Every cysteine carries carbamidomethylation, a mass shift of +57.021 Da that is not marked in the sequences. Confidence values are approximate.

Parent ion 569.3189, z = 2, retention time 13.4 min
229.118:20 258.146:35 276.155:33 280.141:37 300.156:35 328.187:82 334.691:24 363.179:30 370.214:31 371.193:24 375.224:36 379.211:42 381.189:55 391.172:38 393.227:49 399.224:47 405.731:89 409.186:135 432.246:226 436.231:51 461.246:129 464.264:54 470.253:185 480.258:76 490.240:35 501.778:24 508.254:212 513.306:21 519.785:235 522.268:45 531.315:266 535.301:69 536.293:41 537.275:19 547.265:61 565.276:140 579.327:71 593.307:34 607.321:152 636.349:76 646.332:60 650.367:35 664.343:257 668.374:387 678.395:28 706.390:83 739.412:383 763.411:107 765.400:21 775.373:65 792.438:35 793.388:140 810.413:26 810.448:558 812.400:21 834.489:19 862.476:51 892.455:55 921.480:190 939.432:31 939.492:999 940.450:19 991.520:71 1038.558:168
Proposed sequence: VVEAAHVGVEK, very high, 99%
Theoretical neutral mass: 1136.6190 Da | Precursor mass error: +3.8 ppm | Neutral mass: 1136.623 Da
Fragment annotation: int. VE (229.12), y2-H2O (258.15), y2 (276.16), int. AAH (280.14), int. VEA (300.16), b3 (328.19), y6^2+ (334.69), y7^2+ (370.21), int. VEAA (371.19), y3 (375.22), int. AAHV (379.21), int. HVGV (393.23), b4 (399.22), y8^2+ (405.73), int. EAAH (409.19), y4 (432.25), y9-H2O^2+ (461.25), y5-H2O (513.31), y10^2+ (519.79), y5 (531.32), a6 (579.33), b6 (607.32), y6-H2O (650.37), y6 (668.37), a7 (678.40), b7 (706.39), y7 (739.41), b8 (763.41), y8-H2O (792.44), y8 (810.45), a9 (834.49), b9 (862.48), y9-H2O (921.48), y9 (939.49), b10 (991.52), y10 (1038.56)

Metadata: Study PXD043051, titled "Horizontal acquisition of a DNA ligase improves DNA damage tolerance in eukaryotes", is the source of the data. The origin of the sample is Adineta vaga. Sample details: material: whole animal soluble protein extract. Digestion: trypsin. What were the spectra measured on? timsTOF Pro.